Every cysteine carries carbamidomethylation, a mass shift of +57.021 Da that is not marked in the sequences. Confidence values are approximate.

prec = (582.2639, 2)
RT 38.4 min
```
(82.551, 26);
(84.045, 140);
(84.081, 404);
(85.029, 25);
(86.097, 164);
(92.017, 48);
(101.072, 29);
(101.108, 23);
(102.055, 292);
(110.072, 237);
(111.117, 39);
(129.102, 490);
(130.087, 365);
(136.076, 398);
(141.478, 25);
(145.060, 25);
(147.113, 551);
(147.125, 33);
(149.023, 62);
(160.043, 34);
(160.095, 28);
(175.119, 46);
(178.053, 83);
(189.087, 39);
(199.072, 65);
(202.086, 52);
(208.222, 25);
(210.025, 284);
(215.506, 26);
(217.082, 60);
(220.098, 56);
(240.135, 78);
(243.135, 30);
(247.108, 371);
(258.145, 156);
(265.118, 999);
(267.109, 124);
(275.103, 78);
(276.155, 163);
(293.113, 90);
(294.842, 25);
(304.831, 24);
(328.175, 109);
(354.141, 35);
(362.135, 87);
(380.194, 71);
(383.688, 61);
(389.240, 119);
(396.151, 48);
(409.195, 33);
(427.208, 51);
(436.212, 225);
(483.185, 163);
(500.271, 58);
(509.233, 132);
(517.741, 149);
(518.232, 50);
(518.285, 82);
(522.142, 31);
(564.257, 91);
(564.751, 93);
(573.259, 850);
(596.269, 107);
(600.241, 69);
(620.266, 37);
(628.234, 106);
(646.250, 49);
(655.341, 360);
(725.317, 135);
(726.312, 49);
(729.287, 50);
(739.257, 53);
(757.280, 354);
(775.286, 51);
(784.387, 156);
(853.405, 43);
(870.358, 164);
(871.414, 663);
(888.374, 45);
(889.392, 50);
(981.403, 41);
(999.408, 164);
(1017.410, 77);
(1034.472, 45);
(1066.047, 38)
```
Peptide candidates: {"EYSEHELEK": 0.99}
Precursor mass error: -0.8 ppm
Share of listed intensity explained: 80%
Cleavages seen: 8 of 8
From protein: Glutamate dehydrogenase, mitochondrial (Gdh, P54385)
Protein's organism: Drosophila melanogaster
Measured neutral mass: 1162.513 Da
Matched peaks: a2 = 265.118, parent-H2O^2 = 573.259, y7 = 871.414, y1 = 147.113, y1-H2O = 129.102, K-NH3 immonium = 84.081, Y immonium = 136.076, y1-NH3 = 130.087, y5 = 655.341, b6-H2O = 757.280, a1 = 102.055, H immonium = 110.072, y7^2 = 436.212, b8-H2O = 999.408, L/I immonium = 86.097, b7-H2O = 870.358, internal SEHE = 483.185, y2 = 276.155, y6 = 784.387, y2-H2O = 258.145, y8^2 = 517.741, E-H2O immonium = 84.045, y8-NH3^2 = 509.233, internal EH = 267.109, y3 = 389.240, y5^2 = 328.175, b5-H2O = 628.234, b2 = 293.113, b3-H2O = 362.135, y4 = 518.285, b2-H2O = 275.103, b8 = 1017.410, internal HEL = 380.194, internal SE-H2O = 199.072, y6-H2O^2 = 383.688, internal SE = 217.082, y4-H2O = 500.271, y7-H2O^2 = 427.208, b6 = 775.286, b5 = 646.250, internal EHE = 396.151, b7 = 888.374, y8 = 1034.472, y7-H2O = 853.405, internal SE-CO = 189.087, internal SEH = 354.141, internal EL = 243.135, K immonium = 101.108

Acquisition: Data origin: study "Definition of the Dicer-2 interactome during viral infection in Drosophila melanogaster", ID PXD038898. Sampled organism(s): Drosophila melanogaster. Experimental condition: material: whole adult flies; extract: anti-GFP immunoprecipitate. The protein sample was treated with trypsin for digestion. MS/MS acquired on Q Exactive.